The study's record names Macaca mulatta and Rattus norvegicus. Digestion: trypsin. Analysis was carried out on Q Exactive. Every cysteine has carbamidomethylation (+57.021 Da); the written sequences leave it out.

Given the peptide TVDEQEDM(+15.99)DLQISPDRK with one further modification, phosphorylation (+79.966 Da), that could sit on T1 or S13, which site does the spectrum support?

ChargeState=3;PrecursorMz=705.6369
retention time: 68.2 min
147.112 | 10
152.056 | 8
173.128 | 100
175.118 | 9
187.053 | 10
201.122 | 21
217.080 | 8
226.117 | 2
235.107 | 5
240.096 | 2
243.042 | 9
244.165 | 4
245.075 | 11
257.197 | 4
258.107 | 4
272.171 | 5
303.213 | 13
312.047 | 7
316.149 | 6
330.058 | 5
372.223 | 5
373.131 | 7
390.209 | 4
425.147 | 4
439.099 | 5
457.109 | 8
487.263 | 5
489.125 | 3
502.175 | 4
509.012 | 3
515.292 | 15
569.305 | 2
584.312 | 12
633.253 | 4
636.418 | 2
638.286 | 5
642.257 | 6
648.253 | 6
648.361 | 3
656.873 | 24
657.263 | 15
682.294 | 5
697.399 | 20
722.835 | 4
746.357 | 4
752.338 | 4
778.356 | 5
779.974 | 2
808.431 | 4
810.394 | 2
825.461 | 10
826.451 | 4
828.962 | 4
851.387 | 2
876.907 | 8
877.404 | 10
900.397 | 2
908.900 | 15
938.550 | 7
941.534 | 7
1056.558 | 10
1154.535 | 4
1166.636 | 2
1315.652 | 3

The modification is placed on S13, which gives TVDEQEDM(+15.99)DLQIS(+79.97)PDRK. ion(s): b2 at 201.122, b3 at 316.149 and y5 at 682.294 | fits: S13 | does not fit: T1.

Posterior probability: 99%
Matched peaks: y1 +K 147.112, y2 +R 303.213, y4 +PD 515.292, y5 +S(+79.97) 682.294, b2 +TV 201.122, b3 +D 316.149, y5-H3PO4 584.312, y6-H3PO4 697.399, y7-H3PO4 825.461, y12-H3PO4++ 722.835, y14-H3PO4++ 851.387, y15-H3PO4++ 908.900, a2 173.128, int. DE-CO 217.080, int. EQ-H2O 240.096, int. DE 245.075, int. EQ 258.107, int. DEQ 373.131, int. DEQE 502.175